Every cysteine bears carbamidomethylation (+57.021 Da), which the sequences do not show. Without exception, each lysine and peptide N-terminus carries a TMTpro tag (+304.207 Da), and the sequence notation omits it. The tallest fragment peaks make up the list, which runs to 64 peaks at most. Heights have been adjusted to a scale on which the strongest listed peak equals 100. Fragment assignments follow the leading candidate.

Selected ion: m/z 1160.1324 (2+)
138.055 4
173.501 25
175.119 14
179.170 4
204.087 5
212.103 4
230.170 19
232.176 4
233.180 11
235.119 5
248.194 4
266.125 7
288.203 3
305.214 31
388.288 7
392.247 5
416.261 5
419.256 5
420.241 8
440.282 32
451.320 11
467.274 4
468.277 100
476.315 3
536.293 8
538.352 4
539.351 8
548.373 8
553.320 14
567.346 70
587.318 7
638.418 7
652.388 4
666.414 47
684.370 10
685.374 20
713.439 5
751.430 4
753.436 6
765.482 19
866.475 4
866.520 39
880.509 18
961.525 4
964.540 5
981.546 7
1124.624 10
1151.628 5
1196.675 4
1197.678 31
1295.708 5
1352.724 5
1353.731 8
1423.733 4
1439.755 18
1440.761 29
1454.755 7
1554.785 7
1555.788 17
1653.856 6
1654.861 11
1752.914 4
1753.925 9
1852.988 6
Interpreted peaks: 175.12 (y1), 288.20 (y2), 416.26 (y3), 553.32 (y4), 652.39 (y5), 753.44 (y6), 866.52 (y7), 981.55 (y8), 1295.71 (y12), 1352.72 (y13), 1439.76 (y14), 1554.79 (y15), 1653.86 (y16), 1752.91 (y17), 468.28 (b1), 567.35 (b2), 666.41 (b3), 765.48 (b4), 880.51 (b5), 536.29 (y4-NH3), 440.28 (a1), 539.35 (a2), 638.42 (a3), 1151.63 (precursor-NH3²⁺), 266.13 (int HQ), 305.21 (intact tag), 1353.73 (y13 M+1), 1440.76 (y14 M+1), 1654.86 (y16 M+1)
Suggested sequence: YVVVDSGGGTVDLTVHQIR
Certainty: almost certain, 99%
Chemical formula: C96[13C]7H168N26[15N]2O32 | Calculated mass: 2318.2555 Da | Mass error: -2.3 ppm | Organism: Rattus norvegicus | Precursor neutral mass: 2318.250 Da

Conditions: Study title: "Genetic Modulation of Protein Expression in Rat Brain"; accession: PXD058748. The biological source of the sample is Rattus norvegicus. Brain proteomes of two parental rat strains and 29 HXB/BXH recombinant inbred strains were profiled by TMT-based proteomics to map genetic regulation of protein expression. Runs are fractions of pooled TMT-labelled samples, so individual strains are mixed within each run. Experimental condition: material: whole brain. The proteins underwent trypsin digestion. Precursors were fragmented using HCD; instrument: Orbitrap Fusion.